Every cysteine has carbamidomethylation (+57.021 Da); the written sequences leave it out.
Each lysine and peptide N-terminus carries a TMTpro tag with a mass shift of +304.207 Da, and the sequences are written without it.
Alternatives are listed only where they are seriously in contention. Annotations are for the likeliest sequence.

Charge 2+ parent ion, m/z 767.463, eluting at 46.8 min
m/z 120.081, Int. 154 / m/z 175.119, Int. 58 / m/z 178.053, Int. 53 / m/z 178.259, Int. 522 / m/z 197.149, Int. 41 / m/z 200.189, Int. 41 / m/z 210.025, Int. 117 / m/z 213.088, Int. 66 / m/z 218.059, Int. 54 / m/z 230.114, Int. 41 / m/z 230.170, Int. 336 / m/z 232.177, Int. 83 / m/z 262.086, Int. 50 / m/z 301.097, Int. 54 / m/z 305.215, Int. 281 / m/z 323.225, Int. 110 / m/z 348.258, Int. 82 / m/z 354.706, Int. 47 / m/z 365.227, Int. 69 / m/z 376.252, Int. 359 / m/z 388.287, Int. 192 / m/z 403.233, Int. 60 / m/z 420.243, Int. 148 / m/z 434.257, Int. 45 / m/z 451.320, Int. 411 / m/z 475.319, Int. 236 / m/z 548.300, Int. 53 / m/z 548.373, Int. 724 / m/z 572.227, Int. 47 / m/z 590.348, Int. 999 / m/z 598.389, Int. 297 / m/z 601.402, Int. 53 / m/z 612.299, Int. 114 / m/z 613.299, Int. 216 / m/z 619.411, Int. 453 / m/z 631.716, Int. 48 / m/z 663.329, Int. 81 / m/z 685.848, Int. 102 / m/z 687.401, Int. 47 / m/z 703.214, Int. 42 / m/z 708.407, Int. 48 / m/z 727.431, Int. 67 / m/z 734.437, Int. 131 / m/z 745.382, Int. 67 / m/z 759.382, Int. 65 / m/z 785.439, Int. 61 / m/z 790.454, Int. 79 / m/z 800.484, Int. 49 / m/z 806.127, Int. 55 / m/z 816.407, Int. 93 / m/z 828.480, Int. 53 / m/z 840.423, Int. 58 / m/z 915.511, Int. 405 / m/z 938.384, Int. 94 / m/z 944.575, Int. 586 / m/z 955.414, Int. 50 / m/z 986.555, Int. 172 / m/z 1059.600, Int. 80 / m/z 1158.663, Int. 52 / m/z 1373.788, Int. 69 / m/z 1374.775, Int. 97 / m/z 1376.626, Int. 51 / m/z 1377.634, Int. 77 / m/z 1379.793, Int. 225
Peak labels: 451.32 [y1]; 548.37 [y2]; 619.41 [y3]; 734.44 [y4]; 944.58 [y6]; 1059.60 [y7]; 1158.66 [y8]; 376.25 [b1]; 475.32 [b2]; 590.35 [b3]; 687.40 [b4]; 800.48 [b5]; 915.51 [b6]; 986.56 [b7]; 601.40 [y3-H2O]; 348.26 [a1]; 213.09 [int. DP]; 305.22 [intact tag]
Ranking:
- AVDPIDAPK	99%
Molecular formula: C57[13C]14H118N12[15N]4O20 | Organism: Mus musculus

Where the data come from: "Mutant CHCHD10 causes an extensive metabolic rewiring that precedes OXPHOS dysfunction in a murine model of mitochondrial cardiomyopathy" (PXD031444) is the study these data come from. organism=Mus musculus. Peptides were produced with trypsin as the protease. Mass spectrometer Orbitrap Fusion Lumos, fragmentation HCD.